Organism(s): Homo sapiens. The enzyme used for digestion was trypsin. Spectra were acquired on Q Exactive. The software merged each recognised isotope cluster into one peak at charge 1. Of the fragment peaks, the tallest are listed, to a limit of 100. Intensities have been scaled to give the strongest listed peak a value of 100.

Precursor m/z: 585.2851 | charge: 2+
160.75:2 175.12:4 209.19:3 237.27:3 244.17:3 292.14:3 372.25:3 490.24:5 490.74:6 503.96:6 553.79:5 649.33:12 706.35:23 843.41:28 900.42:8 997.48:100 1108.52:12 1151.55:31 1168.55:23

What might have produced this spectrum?
ATPGHGGATSSAR
Confidence: 99%

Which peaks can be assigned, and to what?
175.12 is y1+ | 649.33 is y7+ | 706.35 is y8+ | 843.41 is y9+ | 900.42 is y10+ | 997.48 is y11+ | 490.24 is y11-H2O++ | 490.74 is y11-NH3++ | 292.14 is internal PGH

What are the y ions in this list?
y1, y7, y8, y9, y10 and y11.

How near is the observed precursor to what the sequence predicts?
The calculated m/z is 585.2865, so the error is -2.4 ppm.